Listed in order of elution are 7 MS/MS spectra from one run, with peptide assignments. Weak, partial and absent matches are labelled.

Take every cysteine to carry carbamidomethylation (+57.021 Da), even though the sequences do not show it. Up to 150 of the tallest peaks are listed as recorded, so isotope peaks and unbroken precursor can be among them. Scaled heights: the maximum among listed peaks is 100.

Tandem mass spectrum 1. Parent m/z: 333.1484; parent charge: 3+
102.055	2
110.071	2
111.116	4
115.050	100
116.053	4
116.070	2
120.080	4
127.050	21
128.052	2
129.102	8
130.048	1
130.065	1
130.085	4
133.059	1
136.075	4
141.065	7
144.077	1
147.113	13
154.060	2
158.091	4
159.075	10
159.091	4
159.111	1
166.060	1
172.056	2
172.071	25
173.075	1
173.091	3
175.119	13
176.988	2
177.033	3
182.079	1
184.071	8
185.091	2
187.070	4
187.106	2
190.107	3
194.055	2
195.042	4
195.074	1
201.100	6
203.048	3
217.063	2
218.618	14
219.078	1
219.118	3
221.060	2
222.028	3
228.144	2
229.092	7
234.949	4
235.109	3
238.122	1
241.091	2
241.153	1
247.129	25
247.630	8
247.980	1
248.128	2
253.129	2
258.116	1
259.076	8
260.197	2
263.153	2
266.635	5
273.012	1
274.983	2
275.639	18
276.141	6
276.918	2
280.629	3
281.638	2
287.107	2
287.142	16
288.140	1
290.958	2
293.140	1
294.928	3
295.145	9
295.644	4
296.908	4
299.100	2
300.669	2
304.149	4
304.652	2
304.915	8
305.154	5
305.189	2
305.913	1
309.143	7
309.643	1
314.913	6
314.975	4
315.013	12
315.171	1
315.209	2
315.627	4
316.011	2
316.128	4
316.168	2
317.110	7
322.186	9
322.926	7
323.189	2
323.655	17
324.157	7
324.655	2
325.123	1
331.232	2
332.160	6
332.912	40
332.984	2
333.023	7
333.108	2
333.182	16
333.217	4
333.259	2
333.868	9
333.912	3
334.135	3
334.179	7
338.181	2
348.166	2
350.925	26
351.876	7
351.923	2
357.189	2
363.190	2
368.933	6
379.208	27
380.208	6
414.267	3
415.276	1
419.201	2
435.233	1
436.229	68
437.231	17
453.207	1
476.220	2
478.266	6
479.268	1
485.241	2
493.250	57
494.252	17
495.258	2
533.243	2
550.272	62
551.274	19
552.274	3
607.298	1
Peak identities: 175.119 = y1 +R; 436.229 = y4 +FGG; 218.618 = y4^2; 493.250 = y5 +G; 247.129 = y5^2; 550.272 = y6 +G; 275.639 = y6^2; 607.298 = y7 +G; 304.149 = y7^2; 158.091 = y1-NH3; 419.201 = y4-NH3; 476.220 = y5-NH3; 533.243 = y6-NH3; 172.071 = int(GGG); 317.110 = int(DSGG); 120.080 = imm F; 159.091 = imm W; 173.075 = int(GGG) M+1; 219.118 = y4^2 M+1; 247.630 = y5^2 M+1; 276.141 = y6^2 M+1; 304.652 = y7^2 M+1; 305.154 = y7^2 M+2; 437.231 = y4 M+1; 494.252 = y5 M+1; 495.258 = y5 M+2; 551.274 = y6 M+1; 552.274 = y6 M+2
Ranked matches:
1. WDSGGGFGGR at M+2 [70%]
2. WDSGGGGFGR at M+2 [5%]
These differ by one swap of neighbours.

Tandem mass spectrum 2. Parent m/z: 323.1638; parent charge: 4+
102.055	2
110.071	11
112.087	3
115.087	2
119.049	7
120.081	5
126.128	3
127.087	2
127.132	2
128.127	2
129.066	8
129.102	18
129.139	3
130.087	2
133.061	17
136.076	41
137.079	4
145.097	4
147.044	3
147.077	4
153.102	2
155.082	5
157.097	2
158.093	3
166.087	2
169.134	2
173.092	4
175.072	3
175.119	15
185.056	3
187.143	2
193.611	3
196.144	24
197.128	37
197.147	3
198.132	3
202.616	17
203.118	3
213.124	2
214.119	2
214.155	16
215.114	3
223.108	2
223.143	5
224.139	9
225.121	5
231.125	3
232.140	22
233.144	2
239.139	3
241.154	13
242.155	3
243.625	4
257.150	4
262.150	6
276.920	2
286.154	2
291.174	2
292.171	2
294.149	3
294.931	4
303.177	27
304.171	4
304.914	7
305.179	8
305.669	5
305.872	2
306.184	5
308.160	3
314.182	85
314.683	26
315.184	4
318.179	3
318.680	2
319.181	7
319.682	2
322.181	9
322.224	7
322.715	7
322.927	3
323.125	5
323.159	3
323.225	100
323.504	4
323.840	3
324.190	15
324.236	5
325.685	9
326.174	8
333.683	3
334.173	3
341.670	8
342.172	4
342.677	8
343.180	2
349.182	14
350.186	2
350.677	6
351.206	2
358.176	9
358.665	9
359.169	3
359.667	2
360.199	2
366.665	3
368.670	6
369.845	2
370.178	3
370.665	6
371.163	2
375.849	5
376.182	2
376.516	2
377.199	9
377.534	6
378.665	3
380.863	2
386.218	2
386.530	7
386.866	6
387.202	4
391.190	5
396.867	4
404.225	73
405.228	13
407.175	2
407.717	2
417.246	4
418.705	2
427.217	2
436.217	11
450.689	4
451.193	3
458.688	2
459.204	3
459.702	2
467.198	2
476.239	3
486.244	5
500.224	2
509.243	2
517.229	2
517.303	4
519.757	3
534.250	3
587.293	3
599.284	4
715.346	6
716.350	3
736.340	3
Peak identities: 175.119 = y1 +R; 303.177 = y2 +Q; 358.176 = b3 +NRS; 486.244 = b5 +GA; 243.625 = b5^2; 587.293 = b6 +T; 294.149 = b6^2; 715.346 = b7 +Q; 158.093 = y1-NH3; 286.154 = y2-NH3; 112.087 = imm R-NH3; 716.350 = b7 M+1
Ranked matches:
1. NRSGATQGTNQR [40%]

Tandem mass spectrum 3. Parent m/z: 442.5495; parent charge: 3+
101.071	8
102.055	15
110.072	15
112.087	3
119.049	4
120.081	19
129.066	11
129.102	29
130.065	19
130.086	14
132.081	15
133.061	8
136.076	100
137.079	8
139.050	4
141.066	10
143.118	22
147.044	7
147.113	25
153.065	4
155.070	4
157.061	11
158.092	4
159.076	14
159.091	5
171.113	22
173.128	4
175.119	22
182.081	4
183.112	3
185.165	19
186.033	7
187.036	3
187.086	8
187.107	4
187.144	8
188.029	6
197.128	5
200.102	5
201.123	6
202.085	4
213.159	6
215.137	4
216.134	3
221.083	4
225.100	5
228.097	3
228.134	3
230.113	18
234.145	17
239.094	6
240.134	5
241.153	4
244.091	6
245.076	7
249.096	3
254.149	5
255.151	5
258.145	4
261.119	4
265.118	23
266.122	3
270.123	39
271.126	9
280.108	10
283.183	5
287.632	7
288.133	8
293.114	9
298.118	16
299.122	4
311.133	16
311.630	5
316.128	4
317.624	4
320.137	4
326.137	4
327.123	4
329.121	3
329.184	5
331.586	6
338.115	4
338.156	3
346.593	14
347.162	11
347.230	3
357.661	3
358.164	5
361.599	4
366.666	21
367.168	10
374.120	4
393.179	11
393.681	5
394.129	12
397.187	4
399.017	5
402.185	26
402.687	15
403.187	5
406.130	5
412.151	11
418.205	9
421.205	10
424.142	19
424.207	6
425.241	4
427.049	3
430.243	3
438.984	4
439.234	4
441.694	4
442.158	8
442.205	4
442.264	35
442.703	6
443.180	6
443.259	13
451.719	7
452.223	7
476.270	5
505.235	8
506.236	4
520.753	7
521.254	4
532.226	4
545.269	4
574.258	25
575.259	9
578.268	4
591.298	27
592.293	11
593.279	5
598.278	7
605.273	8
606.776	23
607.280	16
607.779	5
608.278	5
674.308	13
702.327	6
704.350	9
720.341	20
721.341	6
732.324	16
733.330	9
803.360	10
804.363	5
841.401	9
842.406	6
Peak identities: 147.113 = y1 +K; 605.273 = y5; 704.350 = y6 +V; 841.401 = y7 +H; 421.205 = y7^2; 520.753 = y9^2 +AQ; 578.268 = y10^2 +D; 606.776 = y11^2 +G; 171.113 = b2 +LG; 129.102 = y1-H2O; 130.086 = y1-NH3; 329.184 = y3-H2O; 143.118 = a2; 258.145 = a3; 101.071 = imm Q; 102.055 = imm E; 110.072 = imm H; 521.254 = y9^2 M+1; 607.280 = y11^2 M+1; 607.779 = y11^2 M+2; 608.278 = y11^2 M+3; 842.406 = y7 M+1
Ranked matches:
1. LGDAQHVEEAEK [95%]
PTMs: none; Matched intensity: 18%; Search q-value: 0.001

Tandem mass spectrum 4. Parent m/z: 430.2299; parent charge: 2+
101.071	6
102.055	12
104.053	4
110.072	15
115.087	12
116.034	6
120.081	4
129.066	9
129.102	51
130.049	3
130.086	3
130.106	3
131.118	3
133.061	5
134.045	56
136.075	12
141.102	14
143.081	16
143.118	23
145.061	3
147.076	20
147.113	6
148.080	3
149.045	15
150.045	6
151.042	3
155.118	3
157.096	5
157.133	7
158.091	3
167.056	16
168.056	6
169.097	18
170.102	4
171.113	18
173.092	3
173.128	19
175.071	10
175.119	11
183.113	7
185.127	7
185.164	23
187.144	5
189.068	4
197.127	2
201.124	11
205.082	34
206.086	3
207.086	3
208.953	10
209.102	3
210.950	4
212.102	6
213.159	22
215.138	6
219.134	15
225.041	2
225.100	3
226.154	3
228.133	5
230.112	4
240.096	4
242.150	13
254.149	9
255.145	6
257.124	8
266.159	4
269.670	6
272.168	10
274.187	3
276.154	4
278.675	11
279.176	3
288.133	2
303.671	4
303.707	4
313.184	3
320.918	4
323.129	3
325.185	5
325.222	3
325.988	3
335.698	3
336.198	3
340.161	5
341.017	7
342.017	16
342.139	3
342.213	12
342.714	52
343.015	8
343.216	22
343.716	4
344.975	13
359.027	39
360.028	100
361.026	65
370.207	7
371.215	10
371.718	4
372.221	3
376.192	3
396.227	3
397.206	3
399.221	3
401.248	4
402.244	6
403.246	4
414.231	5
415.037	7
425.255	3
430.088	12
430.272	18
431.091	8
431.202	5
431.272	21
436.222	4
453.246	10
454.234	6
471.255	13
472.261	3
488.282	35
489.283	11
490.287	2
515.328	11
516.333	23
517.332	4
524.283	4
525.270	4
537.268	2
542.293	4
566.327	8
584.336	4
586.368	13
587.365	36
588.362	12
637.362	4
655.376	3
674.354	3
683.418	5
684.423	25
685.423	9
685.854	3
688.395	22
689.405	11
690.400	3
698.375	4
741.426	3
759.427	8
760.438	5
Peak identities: 134.045 = y1 +D; 205.082 = y2 +A; 242.150 = b2 +QI; 414.231 = b4 +TA; 584.336 = b6 +VA; 655.376 = b7 +A; 116.034 = y1-H2O; 325.185 = b3-H2O; 396.227 = b4-H2O; 397.206 = b4-NH3; 566.327 = b6-H2O; 637.362 = b7-H2O; 101.071 = a1; 206.086 = y2 M+1
Ranked matches:
1. QITAVAAAD [55%]

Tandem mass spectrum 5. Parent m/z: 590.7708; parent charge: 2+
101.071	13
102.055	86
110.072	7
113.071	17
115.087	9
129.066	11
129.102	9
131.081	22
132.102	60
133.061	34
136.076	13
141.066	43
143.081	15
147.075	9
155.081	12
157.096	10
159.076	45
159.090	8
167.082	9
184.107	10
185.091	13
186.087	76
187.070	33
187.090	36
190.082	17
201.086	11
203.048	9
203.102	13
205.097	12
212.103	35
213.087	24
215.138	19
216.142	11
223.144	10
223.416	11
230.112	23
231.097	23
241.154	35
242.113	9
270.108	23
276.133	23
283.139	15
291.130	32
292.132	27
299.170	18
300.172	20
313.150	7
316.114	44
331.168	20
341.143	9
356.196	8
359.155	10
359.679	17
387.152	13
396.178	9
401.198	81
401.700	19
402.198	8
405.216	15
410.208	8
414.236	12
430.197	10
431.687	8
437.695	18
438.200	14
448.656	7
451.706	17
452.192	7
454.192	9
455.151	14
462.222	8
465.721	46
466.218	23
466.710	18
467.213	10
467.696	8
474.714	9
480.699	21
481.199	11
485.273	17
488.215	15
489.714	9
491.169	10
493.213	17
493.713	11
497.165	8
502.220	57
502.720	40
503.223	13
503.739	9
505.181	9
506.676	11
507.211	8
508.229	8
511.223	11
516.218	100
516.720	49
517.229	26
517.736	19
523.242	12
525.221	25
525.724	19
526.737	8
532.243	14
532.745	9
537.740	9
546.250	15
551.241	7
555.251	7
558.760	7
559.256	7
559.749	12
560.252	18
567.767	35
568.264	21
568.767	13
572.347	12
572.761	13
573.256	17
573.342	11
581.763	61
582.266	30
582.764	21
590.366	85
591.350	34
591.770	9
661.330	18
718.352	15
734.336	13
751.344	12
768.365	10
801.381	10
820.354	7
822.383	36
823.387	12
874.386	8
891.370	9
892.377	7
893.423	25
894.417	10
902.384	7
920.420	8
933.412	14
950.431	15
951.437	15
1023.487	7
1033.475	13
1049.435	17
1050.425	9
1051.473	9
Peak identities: no assignments
Ranked matches: no confident match

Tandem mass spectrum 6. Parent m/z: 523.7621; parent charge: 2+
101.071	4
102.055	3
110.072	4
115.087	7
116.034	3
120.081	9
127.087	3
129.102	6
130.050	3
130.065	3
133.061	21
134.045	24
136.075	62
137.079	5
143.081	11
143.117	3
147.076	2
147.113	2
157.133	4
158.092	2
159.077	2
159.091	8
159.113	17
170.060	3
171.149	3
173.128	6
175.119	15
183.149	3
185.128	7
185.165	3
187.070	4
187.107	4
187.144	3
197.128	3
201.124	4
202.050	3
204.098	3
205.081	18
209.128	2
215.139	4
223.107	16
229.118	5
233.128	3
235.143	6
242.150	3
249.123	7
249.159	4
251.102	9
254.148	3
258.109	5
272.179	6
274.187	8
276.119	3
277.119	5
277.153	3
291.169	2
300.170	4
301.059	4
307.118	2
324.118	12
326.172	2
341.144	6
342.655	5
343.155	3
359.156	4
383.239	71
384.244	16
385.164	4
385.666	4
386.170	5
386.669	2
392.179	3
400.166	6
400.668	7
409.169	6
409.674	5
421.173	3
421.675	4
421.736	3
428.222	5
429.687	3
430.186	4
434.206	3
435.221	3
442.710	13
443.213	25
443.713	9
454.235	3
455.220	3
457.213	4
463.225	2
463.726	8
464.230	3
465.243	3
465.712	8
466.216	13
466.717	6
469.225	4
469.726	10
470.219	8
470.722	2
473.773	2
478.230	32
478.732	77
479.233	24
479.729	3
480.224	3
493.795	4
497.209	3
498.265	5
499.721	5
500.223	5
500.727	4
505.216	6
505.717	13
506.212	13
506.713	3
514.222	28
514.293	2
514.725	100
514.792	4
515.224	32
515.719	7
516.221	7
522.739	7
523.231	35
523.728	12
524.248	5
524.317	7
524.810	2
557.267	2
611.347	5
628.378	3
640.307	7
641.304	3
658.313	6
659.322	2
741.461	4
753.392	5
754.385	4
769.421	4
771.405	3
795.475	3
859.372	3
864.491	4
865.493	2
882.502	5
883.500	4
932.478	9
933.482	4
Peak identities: no assignments
Ranked matches: unknown

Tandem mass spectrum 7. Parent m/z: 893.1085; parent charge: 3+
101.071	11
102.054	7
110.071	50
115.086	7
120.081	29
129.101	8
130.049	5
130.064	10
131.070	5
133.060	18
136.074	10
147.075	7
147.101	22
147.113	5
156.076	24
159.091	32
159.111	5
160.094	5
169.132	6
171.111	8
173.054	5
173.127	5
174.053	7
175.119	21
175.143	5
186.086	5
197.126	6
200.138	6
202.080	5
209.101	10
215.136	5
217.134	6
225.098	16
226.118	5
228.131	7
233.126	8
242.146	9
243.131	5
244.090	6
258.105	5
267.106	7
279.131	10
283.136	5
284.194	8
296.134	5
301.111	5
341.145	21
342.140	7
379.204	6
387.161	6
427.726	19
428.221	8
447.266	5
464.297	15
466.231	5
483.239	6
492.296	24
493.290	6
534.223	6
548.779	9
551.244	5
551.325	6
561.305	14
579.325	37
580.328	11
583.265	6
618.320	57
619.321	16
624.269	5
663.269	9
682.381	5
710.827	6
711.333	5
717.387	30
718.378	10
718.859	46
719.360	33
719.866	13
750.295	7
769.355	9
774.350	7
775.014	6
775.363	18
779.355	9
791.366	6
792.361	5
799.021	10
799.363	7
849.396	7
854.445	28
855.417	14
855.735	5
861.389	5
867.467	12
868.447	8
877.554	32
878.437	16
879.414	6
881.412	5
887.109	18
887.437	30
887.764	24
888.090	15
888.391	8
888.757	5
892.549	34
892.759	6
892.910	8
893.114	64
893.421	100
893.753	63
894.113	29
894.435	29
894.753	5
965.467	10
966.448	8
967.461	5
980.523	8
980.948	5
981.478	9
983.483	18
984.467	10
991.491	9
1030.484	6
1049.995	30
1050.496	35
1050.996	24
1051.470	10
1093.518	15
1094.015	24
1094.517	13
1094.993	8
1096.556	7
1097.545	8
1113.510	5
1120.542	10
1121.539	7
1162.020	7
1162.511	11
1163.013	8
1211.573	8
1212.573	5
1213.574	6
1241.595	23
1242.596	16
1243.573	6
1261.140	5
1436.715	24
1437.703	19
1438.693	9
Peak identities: 175.119 = y1 +R; 561.305 = y5; 618.320 = y6 +G; 717.387 = y7 +V; 854.445 = y8 +H; 427.726 = y8^2; 983.483 = y9 +E; 1096.556 = y10 +L; 548.779 = y10^2; 1436.715 = y13 +PQD; 718.859 = y13^2; 1049.995 = y18^2; 1093.518 = y19^2 +S; 1162.020 = y20^2 +H; 171.111 = b2 +IG; 284.194 = b3 +I; 492.296 = b5 +AH; 579.325 = b6 +S; 965.467 = b9 +PAW[Dioxidation]; 483.239 = b9^2; 1241.595 = b11 +FE; 791.366 = b14^2 +PQD; 980.948 = b17^2 +LEH; 1030.484 = b18^2 +V; 966.448 = y9-NH3; 1243.573 = b23-NH3^2; 464.297 = a5; 551.325 = a6; 887.109 = prec-H2O^3; 202.080 = int(GGS); 209.101 = int(AH); 215.136 = int(LE-CO); 225.098 = int(HS); 226.118 = int(PQ); 243.131 = int(LE); 244.090 = int(QD); 267.106 = int(EH); 296.134 = int(AHS); 341.145 = int(PQD); 101.071 = imm Q; 102.054 = imm E; 110.071 = imm H; 120.081 = imm F; 159.091 = imm W; 160.094 = imm W M+1; 580.328 = b6 M+1; 619.321 = y6 M+1; 719.360 = y13^2 M+1; 719.866 = y13^2 M+2; 887.437 = prec-H2O^3 M+1; 887.764 = prec-H2O^3 M+2; 888.090 = prec-H2O^3 M+3; 1050.496 = y18^2 M+1; 1050.996 = y18^2 M+2; 1094.015 = y19^2 M+1; 1094.517 = y19^2 M+2; 1162.511 = y20^2 M+1; 1163.013 = y20^2 M+2; 1242.596 = b11 M+1
Ranked matches:
1. IGIAHSPAW[Dioxidation]FEPQDLEHVGGSIER [85%]
PTMs: dioxidation on W9; Matched intensity: 50%

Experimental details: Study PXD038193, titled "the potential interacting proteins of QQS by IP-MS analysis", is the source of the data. Derived from Arabidopsis thaliana. The study looks for proteins that interact with QQS in Arabidopsis anthers at flower stages 12-15. Anthers from plants overexpressing tagged QQS (35S:QQS-Flag or 35S:QQS-GFP) and from wild type were immunoprecipitated with anti-FLAG or anti-GFP and analysed by MS. Wild type serves as the background control for each tag. Anthers at flower stages 12-15 were collected; proteins were immunoprecipitated via the FLAG or GFP tag and analysed by LC-MS/MS on an LTQ instrument. Conditions of this sample: material: anthers; time: flower stage 12-15; genotype: wild type; extract: anti-GFP immunoprecipitation. Proteins were cut into peptides with trypsin. Measured on LTQ (HCD).